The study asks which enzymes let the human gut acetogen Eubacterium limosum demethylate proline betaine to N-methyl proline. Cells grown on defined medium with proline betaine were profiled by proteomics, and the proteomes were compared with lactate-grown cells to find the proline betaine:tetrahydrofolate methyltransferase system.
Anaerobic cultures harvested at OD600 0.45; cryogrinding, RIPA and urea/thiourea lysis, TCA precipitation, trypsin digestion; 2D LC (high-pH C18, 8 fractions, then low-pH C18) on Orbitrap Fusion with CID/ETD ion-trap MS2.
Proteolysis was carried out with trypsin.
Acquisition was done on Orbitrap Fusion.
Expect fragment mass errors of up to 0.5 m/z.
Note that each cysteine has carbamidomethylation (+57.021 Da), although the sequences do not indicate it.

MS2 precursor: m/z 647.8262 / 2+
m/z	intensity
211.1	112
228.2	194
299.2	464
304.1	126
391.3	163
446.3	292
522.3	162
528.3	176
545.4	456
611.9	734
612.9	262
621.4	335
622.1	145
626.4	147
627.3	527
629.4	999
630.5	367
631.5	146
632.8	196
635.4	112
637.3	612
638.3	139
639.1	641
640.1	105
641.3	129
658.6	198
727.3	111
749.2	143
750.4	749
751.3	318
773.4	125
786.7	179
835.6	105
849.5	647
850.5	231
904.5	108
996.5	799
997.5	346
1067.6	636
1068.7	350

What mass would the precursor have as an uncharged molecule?
1293.638 Da, from (m/z − 1.00728) × 2.

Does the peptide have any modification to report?
No reportable modification.

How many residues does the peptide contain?
11 residues.

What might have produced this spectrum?
NLAFVLDMSER
Certainty: very strong, 99%

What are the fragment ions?
b2-NH3 (211.1); b2 (228.2); b3 (299.2); y2 (304.1); y3 (391.3); b4 (446.3); y4 (522.3); b5-NH3 (528.3); b5 (545.4); y5 (637.3); y5 iso1 (638.3); prec-H2O 2+ (639.1); b6-NH3 (641.3); b6 (658.6); y6 (750.4); y6 iso1 (751.3); b7 (773.4); y7 (849.5); y7 iso1 (850.5); b8 (904.5); y8 (996.5); y8 iso1 (997.5); y9 (1067.6); y9 iso1 (1068.7)

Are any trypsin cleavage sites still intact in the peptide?
Count: 0.

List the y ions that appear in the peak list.
y2, y3, y4, y5, y6, y7, y8 and y9.